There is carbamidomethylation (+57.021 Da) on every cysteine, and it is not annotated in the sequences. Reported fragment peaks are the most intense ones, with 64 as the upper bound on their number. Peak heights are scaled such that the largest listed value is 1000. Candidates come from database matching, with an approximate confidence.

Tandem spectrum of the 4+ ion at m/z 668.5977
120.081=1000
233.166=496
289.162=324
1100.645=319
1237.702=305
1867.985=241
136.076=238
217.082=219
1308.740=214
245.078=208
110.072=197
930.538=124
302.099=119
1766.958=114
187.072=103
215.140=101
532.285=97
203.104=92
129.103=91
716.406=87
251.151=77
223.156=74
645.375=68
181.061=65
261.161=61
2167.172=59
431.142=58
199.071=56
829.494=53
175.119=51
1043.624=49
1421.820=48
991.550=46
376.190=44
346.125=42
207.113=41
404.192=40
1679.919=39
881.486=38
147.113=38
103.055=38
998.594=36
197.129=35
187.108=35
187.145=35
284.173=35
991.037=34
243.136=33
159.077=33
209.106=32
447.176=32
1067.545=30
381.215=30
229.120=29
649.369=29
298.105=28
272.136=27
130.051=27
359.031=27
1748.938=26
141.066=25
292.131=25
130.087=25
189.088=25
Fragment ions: [(110.072, "H immonium"), (120.081, "F immonium"), (159.077, "int(EG-CO)"), (175.119, "y1"), (187.072, "int(EG)"), (187.145, "int(LT-CO)"), (189.088, "int(TS)"), (197.129, "int(LT-H2O)"), (199.071, "int(SE-H2O)"), (209.106, "int(AH)"), (215.140, "int(LT)"), (217.082, "int(SE)"), (229.120, "int(ID)"), (233.166, "a2"), (243.136, "int(EL)"), (245.078, "int(DE)"), (261.161, "b2"), (272.136, "y2-NH3"), (289.162, "y2"), (302.099, "int(DEG)"), (346.125, "int(SEE)"), (376.190, "b3"), (404.192, "y3"), (431.142, "int(DEGE)"), (447.176, "int(TSEE)"), (532.285, "y4"), (645.375, "y5"), (716.406, "y6"), (829.494, "y7"), (930.538, "y8"), (991.037, "y18++"), (1043.624, "y9"), (1100.645, "y10"), (1237.702, "y11"), (1308.740, "y12"), (1421.820, "y13"), (1679.919, "y15"), (1748.938, "y16-H2O"), (1766.958, "y16"), (1867.985, "y17"), (2167.172, "y20")]
Best candidate: FIDEGELTSEEIAHGLTLAIKDNR
Est. probability: 99%
Formula: C116H187N31O41
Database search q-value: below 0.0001
Order taken from the database: F1-I2, G5-E6

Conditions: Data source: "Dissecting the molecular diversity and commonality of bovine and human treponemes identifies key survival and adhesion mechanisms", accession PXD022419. Proteolytic enzyme: trypsin. Which instrument? Q Exactive.